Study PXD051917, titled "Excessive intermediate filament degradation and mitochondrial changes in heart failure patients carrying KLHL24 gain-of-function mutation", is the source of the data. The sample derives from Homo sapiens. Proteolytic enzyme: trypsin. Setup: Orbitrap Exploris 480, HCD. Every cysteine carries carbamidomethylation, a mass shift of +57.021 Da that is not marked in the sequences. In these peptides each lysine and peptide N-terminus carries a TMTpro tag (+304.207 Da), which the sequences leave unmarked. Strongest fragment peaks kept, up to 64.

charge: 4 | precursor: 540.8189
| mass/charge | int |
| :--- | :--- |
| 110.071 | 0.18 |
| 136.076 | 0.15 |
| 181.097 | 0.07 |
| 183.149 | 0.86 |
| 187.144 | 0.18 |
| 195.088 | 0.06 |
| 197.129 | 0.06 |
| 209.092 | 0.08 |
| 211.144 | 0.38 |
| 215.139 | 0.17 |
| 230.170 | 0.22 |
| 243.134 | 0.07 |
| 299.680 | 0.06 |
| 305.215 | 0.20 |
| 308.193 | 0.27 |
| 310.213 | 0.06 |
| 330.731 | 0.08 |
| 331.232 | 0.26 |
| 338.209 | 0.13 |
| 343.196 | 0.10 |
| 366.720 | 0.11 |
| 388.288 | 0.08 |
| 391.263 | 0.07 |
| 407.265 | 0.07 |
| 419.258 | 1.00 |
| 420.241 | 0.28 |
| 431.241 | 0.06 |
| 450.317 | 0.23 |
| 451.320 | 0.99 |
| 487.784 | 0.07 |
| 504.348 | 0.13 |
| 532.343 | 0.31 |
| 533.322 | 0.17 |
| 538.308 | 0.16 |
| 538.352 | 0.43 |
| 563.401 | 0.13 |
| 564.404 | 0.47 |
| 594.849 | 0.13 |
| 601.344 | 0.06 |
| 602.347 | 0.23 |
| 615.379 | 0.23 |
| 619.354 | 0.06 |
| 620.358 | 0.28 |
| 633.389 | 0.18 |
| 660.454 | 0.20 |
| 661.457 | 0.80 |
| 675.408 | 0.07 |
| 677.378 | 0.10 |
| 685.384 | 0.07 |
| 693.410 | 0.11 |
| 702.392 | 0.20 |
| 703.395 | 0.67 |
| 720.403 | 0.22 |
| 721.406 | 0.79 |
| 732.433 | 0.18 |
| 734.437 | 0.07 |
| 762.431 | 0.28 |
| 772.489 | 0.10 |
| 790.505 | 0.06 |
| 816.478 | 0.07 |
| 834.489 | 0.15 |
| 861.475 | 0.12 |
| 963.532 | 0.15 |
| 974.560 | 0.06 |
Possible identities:
#1 NITEPIITLEGHSK, secure
Elemental formula: C84[13C]14H164N20[15N]4O29
Calculated monoisotopic mass: 2159.2447 Da
Error: +0.8 ppm
Backbone bonds with an ion: 12 of 13
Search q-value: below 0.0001
Protein match: Coronin-6 (CORO6, Q6QEF8)
Location: 119-132
Species: Homo sapiens
Neutral mass: 2159.246 Da
Stretches of unproven order: P5-I6
Peak assignments: 110.071 (imm. H), 305.215 (tag ion), 338.209 (y3++), 366.720 (y4++), 391.263 (a1+), 419.258 (b1+), 431.241 (y5++), 451.320 (y1+), 487.784 (y6++), 504.348 (a2+), 532.343 (b2+), 538.308 (y7++), 538.352 (y2+), 594.849 (y8++), 615.379 (b3-H2O+), 633.389 (b3+), 675.408 (y3+), 732.433 (y4+), 734.437 (a4+), 762.431 (b4+), 861.475 (y5+), 974.560 (y6+)